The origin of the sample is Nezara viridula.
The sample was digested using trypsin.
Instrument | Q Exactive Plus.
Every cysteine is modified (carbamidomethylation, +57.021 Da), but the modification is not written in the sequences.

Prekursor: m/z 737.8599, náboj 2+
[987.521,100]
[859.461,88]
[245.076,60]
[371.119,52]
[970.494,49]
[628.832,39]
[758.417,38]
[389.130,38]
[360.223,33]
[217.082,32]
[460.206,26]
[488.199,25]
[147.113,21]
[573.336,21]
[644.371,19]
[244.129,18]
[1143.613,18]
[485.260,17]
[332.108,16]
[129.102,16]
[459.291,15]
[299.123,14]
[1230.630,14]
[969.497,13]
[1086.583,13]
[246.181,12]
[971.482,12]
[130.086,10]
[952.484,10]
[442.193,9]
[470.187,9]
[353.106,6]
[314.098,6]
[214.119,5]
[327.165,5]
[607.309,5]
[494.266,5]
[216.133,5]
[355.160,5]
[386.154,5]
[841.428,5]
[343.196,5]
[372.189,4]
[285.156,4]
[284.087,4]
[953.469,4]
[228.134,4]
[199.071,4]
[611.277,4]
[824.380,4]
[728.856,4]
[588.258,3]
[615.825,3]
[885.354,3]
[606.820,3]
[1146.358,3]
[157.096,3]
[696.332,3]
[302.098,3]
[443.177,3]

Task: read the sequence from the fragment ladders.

The neutral mass calculated from the precursor m/z 737.8599 and charge 2+ is 1473.705 Da.

In the y series, reading runs from the C-terminus and begins at water plus a proton (19.018):
y1 147.113: +128.095 = K
y2 246.181: +99.068 = V
y3 360.223: +114.042 = N
y4 459.291: +99.068 = V
y5 573.336: +114.045 = N
y6 644.371: +71.035 = A
y7 758.417: +114.046 = N
y8 859.461: +101.044 = T
y9 987.521: +128.060 = Q
y10 1086.583: +99.062 = V
y11 1143.613: +57.030 = G
Beyond the last y ion, up to the whole peptide (MH+): 331.10 = a stretch of undetermined residues

We read the b series from the N-terminus, starting from a proton (1.007):
b2 245.076: +244.069 = a gap that could be D + E, or M(+15.99) + P
b3 332.108: +87.032 = S
b4 389.130: +57.022 = G
b5 488.199: +99.069 = V

The steps fix <244.069>SGVQTNANVNVK, where a mass stands for residues that they leave open.

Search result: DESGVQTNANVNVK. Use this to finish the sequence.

244.069: DE, 244.070 by calculation
Peptide mass: 1473.706 Da (calculated).

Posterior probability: 99%
Explained peaks: 129.10 y1-H2O; 130.09 y1-NH3; 147.11 y1; 157.10 GV internal; 214.12 NV internal; 217.08 a2; 228.13 VQ internal; 244.13 SGV internal; 245.08 b2; 246.18 y2; 285.16 GVQ internal; 314.10 b3-H2O; 332.11 b3; 343.20 y3-NH3; 360.22 y3; 371.12 b4-H2O; 372.19 SGVQ internal; 389.13 b4; 459.29 y4; 460.21 a5; 470.19 b5-H2O; 485.26 y9-H2O 2+; 488.20 b5; 494.27 y9 2+; 573.34 y5; 606.82 y12-H2O 2+; 607.31 y12-NH3 2+; 615.83 y12 2+; 644.37 y6; 728.86 parent-H2O 2+; 758.42 y7; 859.46 y8; 885.35 b9-NH3; 970.49 y9-NH3; 987.52 y9; 1086.58 y10; 1143.61 y11